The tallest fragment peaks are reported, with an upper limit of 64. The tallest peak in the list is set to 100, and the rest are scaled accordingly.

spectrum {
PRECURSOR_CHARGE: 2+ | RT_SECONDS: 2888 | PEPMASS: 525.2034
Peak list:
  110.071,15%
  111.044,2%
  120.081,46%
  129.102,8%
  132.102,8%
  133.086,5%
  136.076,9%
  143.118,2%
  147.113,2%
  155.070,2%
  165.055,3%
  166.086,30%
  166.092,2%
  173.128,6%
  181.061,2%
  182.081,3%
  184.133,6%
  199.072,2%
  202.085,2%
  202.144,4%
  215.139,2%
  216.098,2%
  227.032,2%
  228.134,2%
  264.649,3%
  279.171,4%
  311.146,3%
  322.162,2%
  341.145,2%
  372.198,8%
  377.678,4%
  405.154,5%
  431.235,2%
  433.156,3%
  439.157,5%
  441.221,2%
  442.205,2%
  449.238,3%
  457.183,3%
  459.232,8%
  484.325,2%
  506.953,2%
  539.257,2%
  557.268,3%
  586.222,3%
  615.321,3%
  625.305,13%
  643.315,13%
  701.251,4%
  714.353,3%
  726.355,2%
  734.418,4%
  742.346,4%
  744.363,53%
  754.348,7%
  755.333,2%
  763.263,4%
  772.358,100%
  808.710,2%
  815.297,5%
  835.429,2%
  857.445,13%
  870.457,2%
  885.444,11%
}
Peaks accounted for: 132.102 y1+; 439.157 b4+; 586.222 b5+; 701.251 b6+; 815.297 b7+; 110.071 immonium H; 120.081 immonium F
Peptide: DEHGFDNCL
Conf.: very strong
PTMs: none | Precursor error: +0.2 ppm | Intensity explained: 17% | Bonds covered: 5 of 8 | From protein: Thioredoxin-like protein 1 (TXNL1, O43396) | Taxon: Homo sapiens | Measured neutral mass: 1048.392 Da
Likely interfering peptide: SQRSPSELF, charge 2, m/z 525.76; its peaks: 166.086 y1+; 216.098 b2+; 279.171 y2+; 372.198 b3+; 459.232 b4+; 643.315 b6+; 772.358 b7+; 835.429 y7+; 885.444 b8+

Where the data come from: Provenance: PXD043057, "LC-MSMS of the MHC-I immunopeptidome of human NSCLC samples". The sample derives from Homo sapiens. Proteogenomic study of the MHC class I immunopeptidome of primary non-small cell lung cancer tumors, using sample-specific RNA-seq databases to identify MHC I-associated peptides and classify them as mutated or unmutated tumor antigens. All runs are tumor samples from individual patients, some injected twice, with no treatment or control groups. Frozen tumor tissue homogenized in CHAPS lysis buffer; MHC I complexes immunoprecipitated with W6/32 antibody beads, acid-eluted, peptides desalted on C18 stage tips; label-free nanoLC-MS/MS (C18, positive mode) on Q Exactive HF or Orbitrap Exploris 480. Sample details: material: lung tumor tissue; clinical group: non-small cell lung carcinoma; extract: MHC class I immunoprecipitation (W6/32), eluted peptides. A protease was not used on the sample before the peptides were measured.